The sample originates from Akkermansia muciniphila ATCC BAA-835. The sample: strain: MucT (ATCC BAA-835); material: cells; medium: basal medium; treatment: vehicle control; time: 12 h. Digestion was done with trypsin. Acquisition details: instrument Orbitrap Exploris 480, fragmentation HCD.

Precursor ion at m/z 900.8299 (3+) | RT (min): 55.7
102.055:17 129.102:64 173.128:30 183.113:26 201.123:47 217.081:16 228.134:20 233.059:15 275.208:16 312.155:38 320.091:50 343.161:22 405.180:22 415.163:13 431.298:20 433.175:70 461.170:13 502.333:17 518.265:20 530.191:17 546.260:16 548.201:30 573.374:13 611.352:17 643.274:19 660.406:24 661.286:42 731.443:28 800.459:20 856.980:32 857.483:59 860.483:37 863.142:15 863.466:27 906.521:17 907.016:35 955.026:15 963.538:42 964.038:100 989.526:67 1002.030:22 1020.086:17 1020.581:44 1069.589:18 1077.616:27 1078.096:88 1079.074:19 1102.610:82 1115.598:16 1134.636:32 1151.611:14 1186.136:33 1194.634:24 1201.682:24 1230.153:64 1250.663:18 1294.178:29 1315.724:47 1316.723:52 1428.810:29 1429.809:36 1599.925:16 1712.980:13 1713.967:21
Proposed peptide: IKASANLAAALERLTMLASMVPSWR
Probability: 90%
Modifications: none
Error: +2.4 ppm
Bonds covered: 6 of 24
Protein: Enolase C-terminal domain-containing protein (Amuc_1816, B2UN23)
Organism: Akkermansia muciniphila
Order not shown by the fragments: S4-A5, N6-L7, A8-S19, M20-R25
Peaks accounted for: immonium E 102.06; b19-NH3^2 955.03; b19^2 963.54; y18^2 1002.03; b21-H2O^2 1069.59; y20^2 1115.60; y22-NH3^2 1186.14; y22^2 1194.63; y23^2 1230.15; y24^2 1294.18